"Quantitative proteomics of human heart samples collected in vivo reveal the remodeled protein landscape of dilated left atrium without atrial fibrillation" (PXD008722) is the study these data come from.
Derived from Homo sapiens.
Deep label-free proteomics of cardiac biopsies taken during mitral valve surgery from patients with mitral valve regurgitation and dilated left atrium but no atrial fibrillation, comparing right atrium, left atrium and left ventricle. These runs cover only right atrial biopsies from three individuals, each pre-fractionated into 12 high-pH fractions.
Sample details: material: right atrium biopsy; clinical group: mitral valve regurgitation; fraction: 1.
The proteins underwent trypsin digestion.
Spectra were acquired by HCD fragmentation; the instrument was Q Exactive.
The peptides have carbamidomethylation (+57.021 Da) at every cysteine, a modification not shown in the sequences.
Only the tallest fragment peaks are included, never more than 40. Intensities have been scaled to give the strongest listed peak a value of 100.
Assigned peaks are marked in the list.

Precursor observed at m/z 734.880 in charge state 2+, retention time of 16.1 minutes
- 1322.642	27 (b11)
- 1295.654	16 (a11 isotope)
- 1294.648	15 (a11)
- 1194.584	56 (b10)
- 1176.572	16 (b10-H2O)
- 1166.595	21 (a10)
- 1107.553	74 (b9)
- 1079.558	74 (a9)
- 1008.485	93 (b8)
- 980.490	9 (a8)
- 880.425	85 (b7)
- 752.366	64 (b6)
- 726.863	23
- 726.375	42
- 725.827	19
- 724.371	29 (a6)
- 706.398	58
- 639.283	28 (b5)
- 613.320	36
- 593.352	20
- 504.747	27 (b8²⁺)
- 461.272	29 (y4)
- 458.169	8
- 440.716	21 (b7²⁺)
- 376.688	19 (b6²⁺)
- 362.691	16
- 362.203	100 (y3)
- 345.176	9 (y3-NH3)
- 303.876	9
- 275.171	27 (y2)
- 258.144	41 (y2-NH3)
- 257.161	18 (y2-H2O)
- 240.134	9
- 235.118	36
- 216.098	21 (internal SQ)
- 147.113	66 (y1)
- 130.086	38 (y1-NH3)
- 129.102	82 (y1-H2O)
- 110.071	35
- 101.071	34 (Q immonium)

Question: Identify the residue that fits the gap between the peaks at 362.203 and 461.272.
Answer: For a gap of 99.069, the match is valine (V), with residue mass 99.068.

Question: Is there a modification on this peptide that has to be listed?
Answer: Yes, the peptide is modified: cyclisation to pyroglutamate on the N-terminus.

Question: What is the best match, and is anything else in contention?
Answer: (-17.03)-QQRENIQQVSQK 99%

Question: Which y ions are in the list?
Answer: y1, y2, y3 and y4.

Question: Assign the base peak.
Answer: The peak at m/z 362.203 is the ion y3, which here means the last 3 residues (SQK), charge 1+.

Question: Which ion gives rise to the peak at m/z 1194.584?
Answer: m/z 1194.584 is b10: the first 10 residues (QQRENIQQVS), charge 1+.

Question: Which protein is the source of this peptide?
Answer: Oxidation resistance protein 1 (OXR1, Q8N573), residues 517 to 528.